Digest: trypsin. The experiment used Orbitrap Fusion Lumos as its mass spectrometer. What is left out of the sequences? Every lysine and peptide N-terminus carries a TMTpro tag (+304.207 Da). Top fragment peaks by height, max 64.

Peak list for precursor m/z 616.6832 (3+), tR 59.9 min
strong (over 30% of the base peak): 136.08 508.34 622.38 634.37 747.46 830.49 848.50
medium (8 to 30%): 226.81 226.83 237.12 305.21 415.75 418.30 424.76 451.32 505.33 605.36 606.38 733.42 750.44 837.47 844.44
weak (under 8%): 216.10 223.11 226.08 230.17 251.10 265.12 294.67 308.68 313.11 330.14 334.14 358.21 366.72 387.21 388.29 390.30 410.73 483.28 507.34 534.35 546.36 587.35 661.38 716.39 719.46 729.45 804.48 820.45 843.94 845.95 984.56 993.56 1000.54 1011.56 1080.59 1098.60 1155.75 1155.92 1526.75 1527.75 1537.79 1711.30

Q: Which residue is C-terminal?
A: Lysine (K).

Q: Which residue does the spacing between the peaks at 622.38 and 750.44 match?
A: Gap of 128.06 observed, consistent with residue mass 128.06 for glutamine (Q).

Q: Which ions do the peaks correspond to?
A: 451.32 is y1 +K, 508.34 is y2 +G, 622.38 is y3 +N, 750.44 is y4 +Q, 837.47 is y5 +S, 1000.54 is y6 +Y, 418.30 is b1 +L, 505.33 is b2 +S, 634.37 is b3 +E, 747.46 is b4 +I, 848.50 is b5 +T, 1011.56 is b6 +Y, 1098.60 is b7 +S, 605.36 is y3-NH3, 733.42 is y4-NH3, 820.45 is y5-NH3, 410.73 is y5-NH3²⁺, 729.45 is b4-H2O, 830.49 is b5-H2O, 993.56 is b6-H2O, 1080.59 is b7-H2O, 390.30 is a1, 606.38 is a3, 719.46 is a4, 216.10 is int(SQ), 223.11 is int(YS-CO), 237.12 is int(TY-CO), 251.10 is int(YS), 265.12 is int(TY), 330.14 is int(SQN), 136.08 is imm Y, 305.21 is whole tag

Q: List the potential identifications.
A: LSEITYSQNGK
Certainty: near certain, 99%